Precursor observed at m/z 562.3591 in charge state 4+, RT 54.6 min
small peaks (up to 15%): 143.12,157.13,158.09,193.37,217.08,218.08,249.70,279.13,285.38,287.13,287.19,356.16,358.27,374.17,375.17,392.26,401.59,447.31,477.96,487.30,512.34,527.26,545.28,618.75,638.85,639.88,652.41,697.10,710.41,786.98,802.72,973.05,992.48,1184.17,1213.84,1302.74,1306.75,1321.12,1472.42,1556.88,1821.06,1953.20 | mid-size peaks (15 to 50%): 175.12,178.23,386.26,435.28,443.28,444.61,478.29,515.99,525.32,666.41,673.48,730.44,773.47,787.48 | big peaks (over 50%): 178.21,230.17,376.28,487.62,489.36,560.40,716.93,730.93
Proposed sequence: (tmt)-K(tmt)K(tmt)EEEELIALK(tmt)
Confidence in the match: 0.99
Not ruled out: n/a
Error: +0.2 ppm
Intensity explained: 50%
Order not shown by the fragments: K1-K2
Fragment matches: 376.28 y1; 489.36 y2; 560.40 y3; 673.48 y4; 1302.74 y9; 401.59 b4^3; 666.41 b5^2; 444.61 b5^3; 730.93 b6^2; 487.62 b6^3; 787.48 b7^2; 525.32 b7^3; 358.27 y1-H2O; 230.17 tag ion

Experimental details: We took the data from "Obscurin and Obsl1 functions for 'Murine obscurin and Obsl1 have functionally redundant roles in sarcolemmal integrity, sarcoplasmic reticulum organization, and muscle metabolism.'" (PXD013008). Taxon: Mus musculus. Whole muscle lysed, acto-myosin removed by precipitation, trypsin digest, isobaric TMT labelling, pooled and fractionated by high pH reverse phase; nano UPLC C18 on Orbitrap with HCD and EThcD fragmentation. The sample: run type: fraction series; material: tibialis anterior muscle. The proteins underwent trypsin digestion. Instrument: LTQ Orbitrap Elite, HCD.